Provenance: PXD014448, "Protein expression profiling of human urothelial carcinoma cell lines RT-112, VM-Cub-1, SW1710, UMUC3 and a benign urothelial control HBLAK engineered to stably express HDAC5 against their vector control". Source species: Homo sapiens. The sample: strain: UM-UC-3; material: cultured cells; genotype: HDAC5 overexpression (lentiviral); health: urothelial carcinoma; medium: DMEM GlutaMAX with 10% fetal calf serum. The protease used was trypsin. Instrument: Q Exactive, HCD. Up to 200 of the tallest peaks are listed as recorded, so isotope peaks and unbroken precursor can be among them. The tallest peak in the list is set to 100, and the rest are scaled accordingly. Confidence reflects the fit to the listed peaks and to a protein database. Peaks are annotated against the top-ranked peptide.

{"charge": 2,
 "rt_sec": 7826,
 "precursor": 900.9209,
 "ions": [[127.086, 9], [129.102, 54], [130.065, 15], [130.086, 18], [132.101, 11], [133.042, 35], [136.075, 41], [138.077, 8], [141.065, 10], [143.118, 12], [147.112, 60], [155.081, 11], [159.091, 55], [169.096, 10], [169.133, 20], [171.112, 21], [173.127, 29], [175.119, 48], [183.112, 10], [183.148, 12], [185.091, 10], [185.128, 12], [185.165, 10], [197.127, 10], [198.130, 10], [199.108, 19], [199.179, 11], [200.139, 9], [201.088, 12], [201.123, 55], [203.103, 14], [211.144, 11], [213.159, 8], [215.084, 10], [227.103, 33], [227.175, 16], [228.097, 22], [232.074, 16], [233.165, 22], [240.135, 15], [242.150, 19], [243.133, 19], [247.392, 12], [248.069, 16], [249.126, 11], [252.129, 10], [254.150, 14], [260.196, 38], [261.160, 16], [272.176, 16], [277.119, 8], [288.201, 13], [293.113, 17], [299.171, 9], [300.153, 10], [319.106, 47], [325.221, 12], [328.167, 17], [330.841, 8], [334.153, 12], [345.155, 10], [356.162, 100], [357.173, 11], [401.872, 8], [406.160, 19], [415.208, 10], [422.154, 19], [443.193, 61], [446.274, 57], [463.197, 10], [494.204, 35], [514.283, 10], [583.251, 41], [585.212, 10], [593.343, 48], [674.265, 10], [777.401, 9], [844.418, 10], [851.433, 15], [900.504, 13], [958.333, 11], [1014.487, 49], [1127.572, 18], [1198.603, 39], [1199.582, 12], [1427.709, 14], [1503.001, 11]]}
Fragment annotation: 147.11 (y1 +K) | 260.20 (y2 +I) | 446.27 (y3 +W) | 593.34 (y4 +F) | 851.43 (y6 +EE) | 1014.49 (y7 +Y) | 1127.57 (y8 +L) | 1198.60 (y9 +A) | 356.16 (b3 +C(pyrocam)VI) | 443.19 (b4 +S) | 674.27 (b6 +C(cam)A) | 129.10 (y1-H2O) | 130.09 (y1-NH3) | 585.21 (b5-H2O) | 215.08 (a2) | 328.17 (a3) | 319.11 (SC(cam)A internal) | 345.16 (C(cam)AL internal) | 406.16 (EEF internal) | 422.15 (YEE internal) | 463.20 (EFW internal) | 133.04 (immonium C(cam)) | 136.08 (immonium Y) | 159.09 (immonium W)
Peptide: C(pyrocam)VISC(cam)ALYEEFWIK 0.70
Precursor neutral mass: 1799.827 Da